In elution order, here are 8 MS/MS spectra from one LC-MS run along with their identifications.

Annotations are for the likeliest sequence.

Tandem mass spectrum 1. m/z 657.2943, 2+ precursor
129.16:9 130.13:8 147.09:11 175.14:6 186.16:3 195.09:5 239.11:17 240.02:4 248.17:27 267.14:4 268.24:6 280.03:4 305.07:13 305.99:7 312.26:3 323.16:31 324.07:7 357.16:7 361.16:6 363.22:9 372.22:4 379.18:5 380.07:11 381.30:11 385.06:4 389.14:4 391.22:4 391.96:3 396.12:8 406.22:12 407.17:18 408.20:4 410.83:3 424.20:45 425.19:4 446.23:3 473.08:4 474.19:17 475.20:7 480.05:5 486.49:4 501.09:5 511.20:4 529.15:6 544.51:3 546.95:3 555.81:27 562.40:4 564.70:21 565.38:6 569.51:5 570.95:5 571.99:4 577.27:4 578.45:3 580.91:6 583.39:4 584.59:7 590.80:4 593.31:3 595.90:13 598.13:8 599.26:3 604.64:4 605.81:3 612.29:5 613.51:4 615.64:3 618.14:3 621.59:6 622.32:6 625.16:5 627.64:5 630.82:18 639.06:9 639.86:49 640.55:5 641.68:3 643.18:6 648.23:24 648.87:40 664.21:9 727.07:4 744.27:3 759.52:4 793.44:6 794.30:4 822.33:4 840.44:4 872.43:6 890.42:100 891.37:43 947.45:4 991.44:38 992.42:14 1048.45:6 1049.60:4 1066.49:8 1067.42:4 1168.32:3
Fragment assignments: 147.09 is y1 | 248.17 is y2 | 474.19 is y4 | 577.27 is y5 | 664.21 is y6 | 890.42 is y8 | 991.44 is y9 | 564.70 is y10^2 | 186.16 is b2 | 323.16 is b3 | 424.20 is b4 | 840.44 is b8 | 1066.49 is b10 | 129.16 is y1-H2O | 872.43 is y8-H2O | 555.81 is y10-H2O^2 | 305.07 is b3-H2O | 406.22 is b4-H2O | 407.17 is b4-NH3 | 822.33 is b8-H2O | 1048.45 is b10-H2O | 396.12 is a4 | 648.23 is p-H2O^2 | 408.20 is b4-NH3+i | 425.19 is b4+i | 475.20 is y4+i | 891.37 is y8+i | 992.42 is y9+i | 1049.60 is b10-H2O+i | 1067.42 is b10+i
Proposed sequence: ANHTPESCPETK (confidence 0.90)

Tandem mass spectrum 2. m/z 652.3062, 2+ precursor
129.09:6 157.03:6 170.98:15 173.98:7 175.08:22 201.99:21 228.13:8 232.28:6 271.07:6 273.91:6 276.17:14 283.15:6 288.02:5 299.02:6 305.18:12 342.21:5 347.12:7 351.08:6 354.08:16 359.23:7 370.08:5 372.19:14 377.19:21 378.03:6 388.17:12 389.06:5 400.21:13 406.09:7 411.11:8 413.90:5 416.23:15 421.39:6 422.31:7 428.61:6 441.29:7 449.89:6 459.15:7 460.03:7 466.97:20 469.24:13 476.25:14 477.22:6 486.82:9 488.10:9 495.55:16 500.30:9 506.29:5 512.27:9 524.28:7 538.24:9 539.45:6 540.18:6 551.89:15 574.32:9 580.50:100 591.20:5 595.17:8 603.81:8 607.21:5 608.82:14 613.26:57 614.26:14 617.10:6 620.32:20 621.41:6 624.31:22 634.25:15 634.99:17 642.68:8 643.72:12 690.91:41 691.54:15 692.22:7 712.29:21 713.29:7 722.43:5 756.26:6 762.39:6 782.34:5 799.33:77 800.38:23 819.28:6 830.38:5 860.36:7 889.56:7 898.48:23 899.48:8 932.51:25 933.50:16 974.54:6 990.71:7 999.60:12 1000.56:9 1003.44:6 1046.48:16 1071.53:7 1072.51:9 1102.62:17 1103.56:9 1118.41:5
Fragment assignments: 175.08 is y1 | 377.19 is y3 | 476.25 is y4 | 613.26 is y5 | 712.29 is y6 | 799.33 is y7 | 400.21 is y7^2 | 898.48 is y8 | 999.60 is y9 | 500.30 is y9^2 | 1102.62 is y10 | 551.89 is y10^2 | 608.82 is y11^2 | 201.99 is b2 | 305.18 is b3 | 406.09 is b4 | 157.03 is y1-H2O | 359.23 is y3-H2O | 459.15 is y4-NH3 | 595.17 is y5-H2O | 782.34 is y7-NH3 | 288.02 is b3-NH3 | 388.17 is b4-H2O | 488.10 is b5-NH3 | 173.98 is a2 | 614.26 is y5+i | 713.29 is y6+i | 800.38 is y7+i | 1000.56 is y9+i | 1103.56 is y10+i
Proposed sequence: SNCTVSVHVSDR (confidence 0.90)

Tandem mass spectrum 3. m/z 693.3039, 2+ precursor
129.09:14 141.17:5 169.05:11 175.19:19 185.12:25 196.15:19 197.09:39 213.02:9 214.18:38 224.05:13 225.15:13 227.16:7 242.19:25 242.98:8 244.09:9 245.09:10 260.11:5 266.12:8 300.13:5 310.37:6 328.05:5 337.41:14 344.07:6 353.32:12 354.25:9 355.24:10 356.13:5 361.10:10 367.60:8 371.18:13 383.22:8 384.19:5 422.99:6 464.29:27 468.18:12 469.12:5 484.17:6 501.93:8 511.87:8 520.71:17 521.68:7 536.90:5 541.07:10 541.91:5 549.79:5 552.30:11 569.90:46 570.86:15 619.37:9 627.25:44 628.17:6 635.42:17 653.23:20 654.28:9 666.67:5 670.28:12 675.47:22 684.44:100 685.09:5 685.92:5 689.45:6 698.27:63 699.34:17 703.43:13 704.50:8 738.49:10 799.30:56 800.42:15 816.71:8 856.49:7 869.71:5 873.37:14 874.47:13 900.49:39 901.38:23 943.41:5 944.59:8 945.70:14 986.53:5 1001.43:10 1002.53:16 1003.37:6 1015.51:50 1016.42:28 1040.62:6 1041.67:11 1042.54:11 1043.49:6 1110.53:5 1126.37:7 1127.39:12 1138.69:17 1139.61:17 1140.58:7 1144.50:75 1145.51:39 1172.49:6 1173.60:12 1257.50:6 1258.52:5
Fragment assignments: 175.19 is y1 | 361.10 is y3 | 464.29 is y4 | 627.25 is y5 | 698.27 is y6 | 799.30 is y7 | 900.49 is y8 | 1015.51 is y9 | 1144.50 is y10 | 1257.50 is y11 | 242.19 is b2 | 371.18 is b3 | 1126.37 is y10-H2O | 1127.39 is y10-NH3 | 224.05 is b2-H2O | 353.32 is b3-H2O | 468.18 is b4-H2O | 670.28 is b6-H2O | 214.18 is a2 | 684.44 is p-H2O^2 | 628.17 is y5+i | 699.34 is y6+i | 800.42 is y7+i | 901.38 is y8+i | 1016.42 is y9+i | 1145.51 is y10+i | 1258.52 is y11+i
Proposed sequence: QLEDTTAYCGER (confidence 0.90)

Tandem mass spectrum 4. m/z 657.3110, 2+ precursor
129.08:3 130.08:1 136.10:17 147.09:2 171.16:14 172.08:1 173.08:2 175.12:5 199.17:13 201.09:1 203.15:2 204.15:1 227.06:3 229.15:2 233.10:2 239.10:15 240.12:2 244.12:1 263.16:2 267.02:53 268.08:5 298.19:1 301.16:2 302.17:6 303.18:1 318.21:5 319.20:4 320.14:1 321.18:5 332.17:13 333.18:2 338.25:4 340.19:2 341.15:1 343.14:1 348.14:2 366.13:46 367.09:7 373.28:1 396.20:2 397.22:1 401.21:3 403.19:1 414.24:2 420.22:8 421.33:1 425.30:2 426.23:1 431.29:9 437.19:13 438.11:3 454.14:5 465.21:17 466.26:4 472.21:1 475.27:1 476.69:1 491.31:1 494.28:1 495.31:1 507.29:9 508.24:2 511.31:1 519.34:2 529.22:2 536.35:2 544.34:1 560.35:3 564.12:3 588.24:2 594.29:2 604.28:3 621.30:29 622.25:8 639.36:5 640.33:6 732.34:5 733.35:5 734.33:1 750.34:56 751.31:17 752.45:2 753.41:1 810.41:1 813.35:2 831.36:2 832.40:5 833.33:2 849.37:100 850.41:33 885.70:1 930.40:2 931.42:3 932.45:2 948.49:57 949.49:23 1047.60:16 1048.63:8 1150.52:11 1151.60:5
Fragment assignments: 175.12 is y1 | 319.20 is y3 | 420.22 is y4 | 507.29 is y5 | 621.30 is y6 | 750.34 is y7 | 849.37 is y8 | 425.30 is y8^2 | 948.49 is y9 | 1047.60 is y10 | 1150.52 is y11 | 267.02 is b2 | 366.13 is b3 | 465.21 is b4 | 604.28 is y6-NH3 | 732.34 is y7-H2O | 733.35 is y7-NH3 | 831.36 is y8-H2O | 832.40 is y8-NH3 | 930.40 is y9-H2O | 931.42 is y9-NH3 | 239.10 is a2 | 338.25 is a3 | 437.19 is a4 | 367.09 is b3+i | 421.33 is y4+i | 466.26 is b4+i | 508.24 is y5+i | 622.25 is y6+i | 734.33 is y7-NH3+i | 751.31 is y7+i | 833.33 is y8-NH3+i | 850.41 is y8+i | 932.45 is y9-NH3+i | 949.49 is y9+i | 1048.63 is y10+i | 1151.60 is y11+i
Proposed sequence: YCVVVENSTGSR (confidence 0.90)

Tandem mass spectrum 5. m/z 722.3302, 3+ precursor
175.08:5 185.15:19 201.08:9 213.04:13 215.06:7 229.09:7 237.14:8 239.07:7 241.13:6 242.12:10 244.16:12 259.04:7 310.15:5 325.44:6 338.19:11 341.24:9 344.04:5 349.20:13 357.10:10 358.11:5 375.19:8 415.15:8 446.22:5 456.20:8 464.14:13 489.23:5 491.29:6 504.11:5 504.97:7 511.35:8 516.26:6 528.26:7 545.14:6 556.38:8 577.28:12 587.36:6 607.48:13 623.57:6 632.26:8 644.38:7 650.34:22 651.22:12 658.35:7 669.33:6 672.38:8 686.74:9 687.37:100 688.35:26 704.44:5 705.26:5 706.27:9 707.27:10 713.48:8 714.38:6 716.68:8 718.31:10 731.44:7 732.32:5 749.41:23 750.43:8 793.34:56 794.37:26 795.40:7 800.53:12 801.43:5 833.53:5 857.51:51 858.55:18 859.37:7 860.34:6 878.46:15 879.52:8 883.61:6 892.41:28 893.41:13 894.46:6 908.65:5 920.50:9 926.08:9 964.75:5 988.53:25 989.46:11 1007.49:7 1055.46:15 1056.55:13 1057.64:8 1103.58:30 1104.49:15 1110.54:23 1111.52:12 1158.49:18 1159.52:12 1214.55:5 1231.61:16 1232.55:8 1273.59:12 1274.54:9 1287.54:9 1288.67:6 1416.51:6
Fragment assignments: 349.20 is y3 | 175.08 is y3^2 | 464.14 is y4 | 577.28 is y5 | 706.27 is y6 | 793.34 is y7 | 892.41 is y8 | 1055.46 is y9 | 528.26 is y9^2 | 1158.49 is y10 | 1287.54 is y11 | 644.38 is y11^2 | 1416.51 is y12 | 237.14 is b2 | 338.19 is b3 | 650.34 is b7 | 749.41 is b8 | 375.19 is b8^2 | 878.46 is b9 | 1007.49 is b10 | 1110.54 is b11 | 1273.59 is b12 | 686.74 is b13^2 | 244.16 is y2-H2O | 446.22 is y4-H2O | 632.26 is b7-H2O | 731.44 is b8-H2O | 310.15 is a3 | 716.68 is p-H2O^3 | 651.22 is b7+i | 750.43 is b8+i | 794.37 is y7+i | 879.52 is b9+i | 893.41 is y8+i | 1111.52 is b11+i | 1159.52 is y10+i | 1274.54 is b12+i | 1288.67 is y11+i
Proposed sequence: VHTPSGAVEECYVSELDSDK (confidence 0.90)

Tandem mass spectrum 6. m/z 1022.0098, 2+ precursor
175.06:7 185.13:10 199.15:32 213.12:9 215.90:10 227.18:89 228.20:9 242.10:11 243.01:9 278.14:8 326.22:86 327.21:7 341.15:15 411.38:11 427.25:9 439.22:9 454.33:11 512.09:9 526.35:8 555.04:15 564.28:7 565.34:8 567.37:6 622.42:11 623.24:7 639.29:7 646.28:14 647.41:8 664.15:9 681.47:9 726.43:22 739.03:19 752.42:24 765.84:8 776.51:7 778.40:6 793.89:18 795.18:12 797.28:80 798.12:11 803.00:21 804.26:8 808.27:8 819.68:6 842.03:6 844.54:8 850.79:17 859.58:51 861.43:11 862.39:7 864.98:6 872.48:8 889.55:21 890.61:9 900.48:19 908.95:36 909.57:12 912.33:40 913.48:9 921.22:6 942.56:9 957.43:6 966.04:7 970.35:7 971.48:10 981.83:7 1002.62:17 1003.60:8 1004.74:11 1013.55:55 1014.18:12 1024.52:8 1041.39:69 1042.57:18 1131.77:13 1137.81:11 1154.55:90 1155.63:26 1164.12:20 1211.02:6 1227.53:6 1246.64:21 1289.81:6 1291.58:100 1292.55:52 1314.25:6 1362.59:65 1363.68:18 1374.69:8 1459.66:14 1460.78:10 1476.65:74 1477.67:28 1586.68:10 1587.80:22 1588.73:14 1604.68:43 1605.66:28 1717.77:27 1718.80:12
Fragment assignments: 175.06 is y1 | 278.14 is y2 | 726.43 is y6 | 797.28 is y7 | 912.33 is y8 | 1041.39 is y9 | 1154.55 is y10 | 1291.58 is y11 | 646.28 is y11^2 | 1362.59 is y12 | 1476.65 is y13 | 739.03 is y13^2 | 1604.68 is y14 | 803.00 is y14^2 | 1717.77 is y15 | 859.58 is y15^2 | 908.95 is y16^2 | 227.18 is b2 | 326.22 is b3 | 439.22 is b4 | 567.37 is b5 | 681.47 is b6 | 752.42 is b7 | 889.55 is b8 | 1002.62 is b9 | 1131.77 is b10 | 1246.64 is b11 | 1374.69 is b13 | 1024.52 is y9-NH3 | 1586.68 is y14-H2O | 872.48 is b8-NH3 | 199.15 is a2 | 411.38 is a4 | 861.43 is a8 | 1289.81 is a12 | 798.12 is y7+i | 890.61 is b8+i | 913.48 is y8+i | 1003.60 is b9+i | 1042.57 is y9+i | 1155.63 is y10+i | 1292.55 is y11+i | 1363.68 is y12+i | 1477.67 is y13+i | 1605.66 is y14+i | 1718.80 is y15+i
Proposed sequence: ILVIQNAHLEDAGNYNCR (confidence 0.90)

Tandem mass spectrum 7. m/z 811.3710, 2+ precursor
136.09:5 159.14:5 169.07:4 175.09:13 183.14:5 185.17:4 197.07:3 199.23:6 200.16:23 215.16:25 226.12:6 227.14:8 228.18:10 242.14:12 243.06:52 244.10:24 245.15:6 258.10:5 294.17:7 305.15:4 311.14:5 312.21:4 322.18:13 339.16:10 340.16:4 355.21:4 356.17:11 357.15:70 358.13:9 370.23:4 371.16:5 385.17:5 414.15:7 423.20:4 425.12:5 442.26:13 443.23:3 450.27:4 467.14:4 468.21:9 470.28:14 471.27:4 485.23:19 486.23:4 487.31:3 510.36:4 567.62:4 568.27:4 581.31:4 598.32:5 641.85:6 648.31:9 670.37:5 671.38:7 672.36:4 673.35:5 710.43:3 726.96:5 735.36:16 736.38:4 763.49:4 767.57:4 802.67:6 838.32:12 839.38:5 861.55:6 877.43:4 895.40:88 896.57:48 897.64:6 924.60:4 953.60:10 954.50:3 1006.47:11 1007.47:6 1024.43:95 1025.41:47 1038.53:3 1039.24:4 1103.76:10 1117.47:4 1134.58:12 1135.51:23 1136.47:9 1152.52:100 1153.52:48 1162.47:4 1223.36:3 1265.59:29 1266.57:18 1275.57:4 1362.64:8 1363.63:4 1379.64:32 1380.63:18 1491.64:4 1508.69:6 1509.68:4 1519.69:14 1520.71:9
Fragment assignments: 175.09 is y1 | 322.18 is y2 | 485.23 is y3 | 648.31 is y4 | 735.36 is y5 | 838.32 is y6 | 895.40 is y7 | 1024.43 is y8 | 1152.52 is y9 | 1265.59 is y10 | 1379.64 is y11 | 1508.69 is y12 | 243.06 is b2 | 357.15 is b3 | 470.28 is b4 | 598.32 is b5 | 305.15 is y2-NH3 | 468.21 is y3-NH3 | 877.43 is y7-H2O | 1006.47 is y8-H2O | 1134.58 is y9-H2O | 1135.51 is y9-NH3 | 1362.64 is y11-NH3 | 1491.64 is y12-NH3 | 339.16 is b3-H2O | 581.31 is b5-NH3 | 710.43 is b6-NH3 | 215.16 is a2 | 442.26 is a4 | 136.09 is imm(Y) | 358.13 is b3+i | 471.27 is b4+i | 486.23 is y3+i | 736.38 is y5+i | 839.38 is y6+i | 896.57 is y7+i | 1025.41 is y8+i | 1136.47 is y9-NH3+i | 1153.52 is y9+i | 1266.57 is y10+i | 1363.63 is y11-NH3+i | 1380.63 is y11+i | 1509.68 is y12+i
Proposed sequence: IENLQEGCSYYFR (confidence 0.90)

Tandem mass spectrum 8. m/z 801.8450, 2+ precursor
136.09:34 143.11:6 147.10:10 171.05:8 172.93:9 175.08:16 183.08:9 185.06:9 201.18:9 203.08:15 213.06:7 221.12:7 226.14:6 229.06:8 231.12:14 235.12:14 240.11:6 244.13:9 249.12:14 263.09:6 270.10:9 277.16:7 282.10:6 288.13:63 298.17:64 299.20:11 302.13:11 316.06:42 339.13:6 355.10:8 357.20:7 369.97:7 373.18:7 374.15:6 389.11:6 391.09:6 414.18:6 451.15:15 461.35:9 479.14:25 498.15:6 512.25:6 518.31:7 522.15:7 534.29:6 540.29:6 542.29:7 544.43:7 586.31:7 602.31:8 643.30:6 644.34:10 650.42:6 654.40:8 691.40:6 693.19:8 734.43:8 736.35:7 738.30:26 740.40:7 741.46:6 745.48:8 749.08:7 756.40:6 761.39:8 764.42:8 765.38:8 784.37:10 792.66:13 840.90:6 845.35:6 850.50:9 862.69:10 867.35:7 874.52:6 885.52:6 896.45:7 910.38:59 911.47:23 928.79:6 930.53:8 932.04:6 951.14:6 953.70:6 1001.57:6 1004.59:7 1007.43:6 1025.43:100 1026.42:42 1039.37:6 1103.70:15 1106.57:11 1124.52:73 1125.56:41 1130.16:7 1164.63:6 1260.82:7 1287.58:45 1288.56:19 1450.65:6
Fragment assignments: 534.29 is y4 | 738.30 is y6 | 910.38 is y8 | 1025.43 is y9 | 1124.52 is y10 | 1287.58 is y11 | 644.34 is y11^2 | 203.08 is b2 | 316.06 is b3 | 479.14 is b4 | 693.19 is b6 | 270.10 is y2-H2O | 1007.43 is y9-H2O | 185.06 is b2-H2O | 298.17 is b3-H2O | 451.15 is a4 | 175.08 is y1 or a2 | 288.13 is a3 or y2 | 792.66 is p-H2O^2 | 136.09 is imm(Y) | 911.47 is y8+i | 1026.42 is y9+i | 1125.56 is y10+i | 1288.56 is y11+i
Proposed sequence: DSLYVDGDCTMDIR (confidence 0.90)

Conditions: Sample origin: Homo sapiens. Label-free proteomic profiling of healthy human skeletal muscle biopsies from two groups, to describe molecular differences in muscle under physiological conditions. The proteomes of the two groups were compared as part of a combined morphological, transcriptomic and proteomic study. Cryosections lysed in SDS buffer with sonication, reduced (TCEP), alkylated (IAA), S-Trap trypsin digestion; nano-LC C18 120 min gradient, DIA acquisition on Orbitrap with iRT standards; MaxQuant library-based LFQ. Sample details: material: skeletal muscle biopsy; clinical group: healthy (no neuromuscular disorder); extract: whole tissue protein lysate, tryptic digest. Digestion protease: trypsin. Data were collected with HCD fragmentation on Orbitrap Fusion Lumos. The fragment scans are low resolution (about ±0.5 m/z).